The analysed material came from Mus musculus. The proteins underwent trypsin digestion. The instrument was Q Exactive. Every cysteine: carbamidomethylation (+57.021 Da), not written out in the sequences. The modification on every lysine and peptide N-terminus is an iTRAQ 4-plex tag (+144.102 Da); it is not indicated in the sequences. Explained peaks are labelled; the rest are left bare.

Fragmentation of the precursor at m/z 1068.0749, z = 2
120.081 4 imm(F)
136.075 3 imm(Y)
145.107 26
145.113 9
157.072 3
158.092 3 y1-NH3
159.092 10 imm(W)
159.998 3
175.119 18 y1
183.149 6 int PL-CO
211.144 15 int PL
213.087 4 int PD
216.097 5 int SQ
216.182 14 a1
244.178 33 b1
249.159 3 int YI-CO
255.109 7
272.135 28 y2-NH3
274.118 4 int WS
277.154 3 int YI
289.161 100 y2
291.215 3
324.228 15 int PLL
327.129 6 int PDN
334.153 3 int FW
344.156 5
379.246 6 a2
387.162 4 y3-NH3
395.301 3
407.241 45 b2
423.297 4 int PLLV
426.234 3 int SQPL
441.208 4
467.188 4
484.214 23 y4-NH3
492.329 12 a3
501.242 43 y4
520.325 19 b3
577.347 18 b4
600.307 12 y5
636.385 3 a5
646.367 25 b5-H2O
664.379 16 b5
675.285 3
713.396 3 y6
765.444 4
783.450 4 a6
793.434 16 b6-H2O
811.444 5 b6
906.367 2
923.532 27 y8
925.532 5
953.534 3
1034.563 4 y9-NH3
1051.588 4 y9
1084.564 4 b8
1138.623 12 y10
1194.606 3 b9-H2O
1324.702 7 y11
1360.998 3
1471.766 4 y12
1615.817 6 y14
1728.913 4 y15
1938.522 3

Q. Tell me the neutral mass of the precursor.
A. Multiplying (m/z − 1.00728) by 2 gives a neutral mass of 2134.135 Da.

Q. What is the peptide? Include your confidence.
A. VYIGSFWSQPLLVPDNR, confident, 99%

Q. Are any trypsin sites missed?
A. It has none.

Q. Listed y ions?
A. y1, y2, y4, y5, y6, y8, y9, y10, y11, y12, y14 and y15.

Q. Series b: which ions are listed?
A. b1, b2, b3, b4, b5, b6 and b8.